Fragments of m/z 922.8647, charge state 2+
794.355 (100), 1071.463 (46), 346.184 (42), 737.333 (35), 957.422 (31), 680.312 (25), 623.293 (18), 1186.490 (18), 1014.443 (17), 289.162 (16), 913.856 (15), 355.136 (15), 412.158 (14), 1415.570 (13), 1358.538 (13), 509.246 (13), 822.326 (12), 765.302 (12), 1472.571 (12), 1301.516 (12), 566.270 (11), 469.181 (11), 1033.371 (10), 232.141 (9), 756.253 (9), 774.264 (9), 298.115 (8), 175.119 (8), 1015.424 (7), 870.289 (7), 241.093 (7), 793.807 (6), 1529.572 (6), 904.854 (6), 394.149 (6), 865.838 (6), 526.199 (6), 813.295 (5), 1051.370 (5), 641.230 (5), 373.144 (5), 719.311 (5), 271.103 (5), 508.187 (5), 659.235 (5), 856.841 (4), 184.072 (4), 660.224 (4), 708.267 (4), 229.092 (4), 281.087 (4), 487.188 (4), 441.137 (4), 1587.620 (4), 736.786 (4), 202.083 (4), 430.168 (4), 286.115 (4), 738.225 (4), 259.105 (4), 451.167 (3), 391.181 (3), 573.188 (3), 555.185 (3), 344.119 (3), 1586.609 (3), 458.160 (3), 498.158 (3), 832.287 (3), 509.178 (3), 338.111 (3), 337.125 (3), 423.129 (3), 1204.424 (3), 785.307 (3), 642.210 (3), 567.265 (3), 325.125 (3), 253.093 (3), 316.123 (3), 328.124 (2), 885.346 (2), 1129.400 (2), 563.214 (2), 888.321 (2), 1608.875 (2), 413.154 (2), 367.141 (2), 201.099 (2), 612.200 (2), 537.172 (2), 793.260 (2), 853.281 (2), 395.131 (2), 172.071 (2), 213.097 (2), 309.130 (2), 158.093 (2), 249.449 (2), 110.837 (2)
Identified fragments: y10 = 794.355, y13 = 1071.463, y4 = 346.184, y9 = 737.333, y11 = 957.422, y8 = 680.312, y7 = 623.293, y14 = 1186.490, y12 = 1014.443, y3 = 289.162, p-H2O^2 = 913.856, b6-H2O = 355.136, b7-H2O = 412.158, y17 = 1415.570, y16 = 1358.538, y5 = 509.246, y21^2 = 822.326, y19^2 = 765.302, y18 = 1472.571, y15 = 1301.516, y6 = 566.270, b8-H2O = 469.181, b14-H2O = 1033.371, y2 = 232.141, b11-H2O = 756.253, b11 = 774.264, b5-H2O = 298.115, y1 = 175.119, b13-H2O = 870.289, b4-H2O = 241.093, y20^2 = 793.807, y22^2 = 865.838, b9-H2O = 526.199, b14 = 1051.370, b10-H2O = 641.230, b6 = 373.144, b10 = 659.235, y22-H2O^2 = 856.841, b3-H2O = 184.072, internal GGGG = 229.092, b8 = 487.188, y20 isotope = 1587.620, y18^2 = 736.786, b3 = 202.083, b7 = 430.168, b4 = 259.105, y20 = 1586.609, b17-H2O = 1204.424, y20-NH3^2 = 785.307, b5 = 316.123, y23-H2O^2 = 885.346, b13 = 888.321, internal GGG = 172.071, y1-NH3 = 158.093
Leading candidate: GGSGGGGGGDDGGYGGGGGYGGGR (99%)
PTMs: none
Calculated mass: 1843.7106 Da
Explained intensity: 81%
Protein: Single-stranded DNA-binding protein (BTH_I0500, Q2T192)
Measured neutral mass: 1843.715 Da
Order not fixed by the main ion series: none

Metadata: The study covers Homo sapiens and Burkholderia thailandensis. The sample was digested using trypsin. Data were collected on Q Exactive.